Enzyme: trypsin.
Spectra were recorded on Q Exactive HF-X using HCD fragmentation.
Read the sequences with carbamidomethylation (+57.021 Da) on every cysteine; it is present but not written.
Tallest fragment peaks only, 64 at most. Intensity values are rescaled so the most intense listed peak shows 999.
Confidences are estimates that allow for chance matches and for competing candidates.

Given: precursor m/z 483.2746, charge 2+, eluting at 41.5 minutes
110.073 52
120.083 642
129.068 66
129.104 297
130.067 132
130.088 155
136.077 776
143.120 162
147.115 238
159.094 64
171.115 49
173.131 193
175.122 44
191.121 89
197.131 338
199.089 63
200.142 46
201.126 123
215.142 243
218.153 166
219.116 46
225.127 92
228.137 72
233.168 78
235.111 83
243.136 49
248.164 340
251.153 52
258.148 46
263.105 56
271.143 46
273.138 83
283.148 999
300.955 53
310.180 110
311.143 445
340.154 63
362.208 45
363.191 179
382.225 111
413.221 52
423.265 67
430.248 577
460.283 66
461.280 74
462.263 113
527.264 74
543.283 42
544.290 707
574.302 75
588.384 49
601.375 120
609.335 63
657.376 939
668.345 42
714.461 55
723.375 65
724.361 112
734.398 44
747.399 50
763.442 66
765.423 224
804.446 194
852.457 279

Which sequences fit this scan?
{"LSGGDILYK": "very high, 99%"}

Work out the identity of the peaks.
136.08,Y immonium
129.10,y1-H2O
852.46,y8
147.12,y1
765.42,y7
173.13,a2
130.09,y1-NH3
201.13,b2
310.18,y2
423.27,y3
258.15,b3
543.28,b6

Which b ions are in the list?
b2, b3 and b6.

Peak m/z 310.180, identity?
The peak at m/z 310.180 comes from y2, that is, the last 2 residues (YK), charge 1+.

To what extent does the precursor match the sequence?
The expected m/z is 483.2687, making the error +12.1 ppm.